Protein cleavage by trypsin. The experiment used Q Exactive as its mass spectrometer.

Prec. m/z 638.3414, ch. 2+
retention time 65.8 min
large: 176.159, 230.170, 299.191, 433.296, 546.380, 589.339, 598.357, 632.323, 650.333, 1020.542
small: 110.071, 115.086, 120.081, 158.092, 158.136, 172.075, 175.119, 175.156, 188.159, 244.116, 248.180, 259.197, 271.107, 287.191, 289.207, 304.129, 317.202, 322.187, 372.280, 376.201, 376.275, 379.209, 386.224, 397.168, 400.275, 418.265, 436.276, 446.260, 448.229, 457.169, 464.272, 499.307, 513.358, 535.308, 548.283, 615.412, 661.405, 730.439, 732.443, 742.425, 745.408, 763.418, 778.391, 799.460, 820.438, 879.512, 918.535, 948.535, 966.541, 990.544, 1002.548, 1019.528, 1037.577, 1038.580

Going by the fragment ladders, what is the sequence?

The neutral mass is 1274.668 Da for the 2+ precursor at m/z 638.3414.

Series: y; read from: C-terminus; start: water plus a proton (19.018):
y1 376.275: +357.257 = K(+229.16)
y2 433.296: +57.021 = G
y3 546.380: +113.084 = L/I
y4 661.405: +115.025 = D
y5 732.443: +71.038 = A
y6 879.512: +147.069 = F
Difference between MH+ and the last y ion: 396.16 = S(+79.97) with the terminal +229.16

With a calculated mass of 1274.668 Da, (+229.16)-S(+79.97)FADIGK(+229.16) is the matched peptide. Telling L from I takes more than these masses.

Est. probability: 99%
Labelled peaks: imm F (120.081) | whole tag (230.170) | y1 (376.275) | b1 (397.168) | y2 (433.296) | b2-H3PO4 (446.260) | y3 (546.380) | b4-H3PO4 (632.323) | y4 (661.405) | y5 (732.443) | b5-H3PO4 (745.408) | y6 (879.512)